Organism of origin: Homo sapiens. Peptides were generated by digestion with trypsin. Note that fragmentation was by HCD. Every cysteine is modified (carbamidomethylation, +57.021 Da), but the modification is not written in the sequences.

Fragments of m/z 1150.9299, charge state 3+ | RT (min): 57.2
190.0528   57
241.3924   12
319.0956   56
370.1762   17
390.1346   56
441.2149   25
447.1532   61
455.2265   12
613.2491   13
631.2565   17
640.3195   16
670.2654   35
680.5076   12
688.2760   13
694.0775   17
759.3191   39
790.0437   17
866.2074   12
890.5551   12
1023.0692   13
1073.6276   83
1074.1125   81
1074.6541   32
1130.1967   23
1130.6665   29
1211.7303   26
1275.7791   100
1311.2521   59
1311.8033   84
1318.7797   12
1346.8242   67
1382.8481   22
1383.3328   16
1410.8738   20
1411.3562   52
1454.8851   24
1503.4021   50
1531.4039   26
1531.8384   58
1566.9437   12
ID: (ac)-M(ox)EAGPSGAAAGAYLPPLQQVFQAPRRPGIGTVGK (weak, 60%); anything else (weak, 40%)
Ions assigned:
1073.6276	y20++
1311.2521	y25++
190.0528	b1
319.0956	b2
390.1346	b3
447.1532	b4
1318.7797	y13-H2O
455.2265	internal PSGAAA